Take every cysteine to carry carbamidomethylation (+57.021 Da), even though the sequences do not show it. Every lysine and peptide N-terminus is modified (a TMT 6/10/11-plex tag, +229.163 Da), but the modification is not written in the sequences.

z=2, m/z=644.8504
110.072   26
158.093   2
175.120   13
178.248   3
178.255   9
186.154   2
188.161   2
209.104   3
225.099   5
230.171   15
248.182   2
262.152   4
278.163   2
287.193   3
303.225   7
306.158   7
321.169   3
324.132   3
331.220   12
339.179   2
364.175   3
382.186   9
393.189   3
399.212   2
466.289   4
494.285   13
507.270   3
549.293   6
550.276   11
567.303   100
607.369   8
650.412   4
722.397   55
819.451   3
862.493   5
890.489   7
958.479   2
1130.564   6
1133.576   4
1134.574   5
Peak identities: y1 = 175.120; y2 = 262.152; y3 = 399.212; y5 = 567.303; y8 = 958.479; b1 = 331.220; b2 = 494.285; b3 = 607.369; b4 = 722.397; b5 = 819.451; b6 = 890.489; y1-NH3 = 158.093; y3-NH3 = 382.186; y5-H2O = 549.293; y5-NH3 = 550.276; a1 = 303.225; a2 = 466.289; a6 = 862.493; int(AH) = 209.104; int(HS) = 225.099; int(PAH) = 306.158; int(PAHS) = 393.189; imm(H) = 110.072; tag ion = 230.171
Proposed sequence: TYLDPAHSR
Est. probability: 99%
PTMs: only the fixed ones
Monoisotopic mass: 1287.6774 Da
Error: +6.8 ppm
Share of listed intensity explained: 85%
Species: Desulfitobacterium hafniense

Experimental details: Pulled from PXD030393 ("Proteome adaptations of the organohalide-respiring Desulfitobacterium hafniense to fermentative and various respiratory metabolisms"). The sample was sourced from Desulfitobacterium hafniense DCB-2. Recorded for this sample: strain: DCB-2; material: cells; extract: OFF-Gel peptide fraction; fraction: 10. The peptides result from digestion with trypsin. Note that the data were acquired on Orbitrap Fusion Lumos with HCD fragmentation.